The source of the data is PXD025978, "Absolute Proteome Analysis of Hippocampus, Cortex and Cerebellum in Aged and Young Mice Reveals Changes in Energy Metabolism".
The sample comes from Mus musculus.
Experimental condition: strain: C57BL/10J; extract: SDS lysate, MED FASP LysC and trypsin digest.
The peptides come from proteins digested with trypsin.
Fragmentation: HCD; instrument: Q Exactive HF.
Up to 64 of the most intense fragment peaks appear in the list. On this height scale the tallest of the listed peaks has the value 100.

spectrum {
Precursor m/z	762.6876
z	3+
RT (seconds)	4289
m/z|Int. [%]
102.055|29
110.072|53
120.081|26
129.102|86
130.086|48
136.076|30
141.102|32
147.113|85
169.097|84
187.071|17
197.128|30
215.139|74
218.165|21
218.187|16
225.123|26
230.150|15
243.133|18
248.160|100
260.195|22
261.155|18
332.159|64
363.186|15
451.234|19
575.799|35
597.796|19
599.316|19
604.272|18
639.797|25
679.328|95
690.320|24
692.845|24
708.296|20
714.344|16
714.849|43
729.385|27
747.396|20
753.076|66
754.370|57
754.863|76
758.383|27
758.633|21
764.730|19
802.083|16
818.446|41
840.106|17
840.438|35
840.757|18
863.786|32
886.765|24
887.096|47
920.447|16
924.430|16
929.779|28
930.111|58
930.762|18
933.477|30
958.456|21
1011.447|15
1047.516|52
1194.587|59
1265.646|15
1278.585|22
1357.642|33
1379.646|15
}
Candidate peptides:
1. ELEGLFHTIDSDNTN[+0.9840]HVDTK (85%)
Formula: C97H148N26O38; Calculated monoisotopic mass: 2285.0448 Da; Precursor mass error: -1.7 ppm; Intensity explained: 34%; Source protein: N-terminal EF-hand calcium-binding protein 2 (Necab2, Q91ZP9); Residues: 101-120
Peak labels: 102.06 (a1) | 110.07 (imm(H)) | 120.08 (imm(F)) | 129.10 (y1-H2O) | 130.09 (y1-NH3) | 147.11 (y1) | 215.14 (a2) | 225.12 (b2-H2O) | 230.15 (y2-H2O) | 243.13 (b2) | 248.16 (y2) | 363.19 (y3) | 599.32 (y5) | 679.33 (b12 2+) | 714.34 (y6) | 1011.45 (b18-NH3 2+) | 1357.64 (b12)